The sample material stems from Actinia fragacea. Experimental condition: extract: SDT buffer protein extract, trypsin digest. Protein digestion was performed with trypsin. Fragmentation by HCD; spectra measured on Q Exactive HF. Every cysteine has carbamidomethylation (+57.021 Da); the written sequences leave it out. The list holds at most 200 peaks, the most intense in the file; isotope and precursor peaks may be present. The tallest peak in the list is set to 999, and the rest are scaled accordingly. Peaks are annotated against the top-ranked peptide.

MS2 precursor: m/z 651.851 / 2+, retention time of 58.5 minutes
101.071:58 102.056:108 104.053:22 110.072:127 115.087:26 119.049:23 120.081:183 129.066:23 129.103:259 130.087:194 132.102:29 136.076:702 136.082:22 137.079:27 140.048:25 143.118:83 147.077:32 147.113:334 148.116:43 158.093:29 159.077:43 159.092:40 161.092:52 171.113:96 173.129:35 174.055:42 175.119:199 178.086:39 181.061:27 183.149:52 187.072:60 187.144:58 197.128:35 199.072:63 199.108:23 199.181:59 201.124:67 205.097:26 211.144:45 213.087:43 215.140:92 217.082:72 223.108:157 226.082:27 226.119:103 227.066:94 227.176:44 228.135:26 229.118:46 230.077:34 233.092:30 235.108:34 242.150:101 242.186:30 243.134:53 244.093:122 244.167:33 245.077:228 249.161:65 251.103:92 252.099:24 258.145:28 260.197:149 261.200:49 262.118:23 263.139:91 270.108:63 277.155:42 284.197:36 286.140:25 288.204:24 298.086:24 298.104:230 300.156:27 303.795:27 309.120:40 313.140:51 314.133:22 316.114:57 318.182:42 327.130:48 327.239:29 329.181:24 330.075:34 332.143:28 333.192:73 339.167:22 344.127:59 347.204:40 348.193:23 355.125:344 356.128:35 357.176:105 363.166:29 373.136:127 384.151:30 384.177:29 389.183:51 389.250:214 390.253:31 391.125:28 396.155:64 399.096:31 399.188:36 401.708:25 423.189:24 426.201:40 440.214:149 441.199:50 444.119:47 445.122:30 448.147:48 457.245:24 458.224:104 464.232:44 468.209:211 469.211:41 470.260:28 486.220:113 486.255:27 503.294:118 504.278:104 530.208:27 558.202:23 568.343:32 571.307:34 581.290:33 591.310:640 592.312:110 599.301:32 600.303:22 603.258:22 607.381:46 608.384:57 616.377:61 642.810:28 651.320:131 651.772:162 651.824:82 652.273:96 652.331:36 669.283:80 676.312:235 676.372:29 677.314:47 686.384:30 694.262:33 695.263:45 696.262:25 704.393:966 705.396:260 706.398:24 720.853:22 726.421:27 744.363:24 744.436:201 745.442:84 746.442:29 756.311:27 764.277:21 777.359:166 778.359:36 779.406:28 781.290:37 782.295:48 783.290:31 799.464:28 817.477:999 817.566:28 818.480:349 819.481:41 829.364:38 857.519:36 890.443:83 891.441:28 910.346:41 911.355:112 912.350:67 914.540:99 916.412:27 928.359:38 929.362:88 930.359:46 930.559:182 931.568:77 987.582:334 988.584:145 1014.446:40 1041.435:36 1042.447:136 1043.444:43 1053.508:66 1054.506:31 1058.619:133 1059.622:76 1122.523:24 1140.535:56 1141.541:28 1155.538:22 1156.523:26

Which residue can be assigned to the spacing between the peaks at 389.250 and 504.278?
Difference 115.028, in line with aspartate (D) (residue mass 115.027).

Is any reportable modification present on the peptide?
None.

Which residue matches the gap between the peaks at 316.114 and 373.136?
The step is 57.022; glycine (G) has residue mass 57.021 and matches it.

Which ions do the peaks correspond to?
175.119 y1 | 288.204 y2 | 389.250 y3 | 504.278 y4 | 591.310 y5 | 704.393 y6 | 817.477 y7 | 930.559 y8 | 987.582 y9 | 1058.619 y10 | 245.077 b2 | 316.114 b3 | 373.136 b4 | 486.220 b5 | 599.301 b6 | 158.093 y1-NH3 | 686.384 y6-H2O | 799.464 y7-H2O | 227.066 b2-H2O | 298.104 b3-H2O | 355.125 b4-H2O | 468.209 b5-H2O | 581.290 b6-H2O | 102.056 a1 | 217.082 a2 | 458.224 a5 | 571.307 a6 | 101.071 AG-CO internal | 129.066 AG internal | 143.118 GL-CO internal | 159.077 DA-CO internal | 171.113 GL internal | 173.129 LS-CO internal | 187.072 DA internal | 187.144 TL-CO internal | 197.128 TL-H2O internal | 199.181 LL-CO internal | 201.124 LS internal | 215.140 TL internal | 227.176 LL internal | 242.150 AGL internal | 244.093 DAG internal | 284.197 GLL internal | 357.176 DAGL internal | 356.128 b4-H2O 13C | 390.253 y3 13C | 469.211 b5-H2O 13C | 592.312 y5 13C | 600.303 b6 13C | 705.396 y6 13C | 706.398 y6 13C2 | 818.480 y7 13C | 819.481 y7 13C2 | 931.568 y8 13C | 988.584 y9 13C | 1059.622 y10 13C

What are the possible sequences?
EDAGLLLSDTLR
Match confidence: very strong, 99%

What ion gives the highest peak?
The peak at m/z 817.477 is assigned to y7, which represents the last 7 residues (LLSDTLR), charge 1+.

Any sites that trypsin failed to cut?
Missed sites: 0.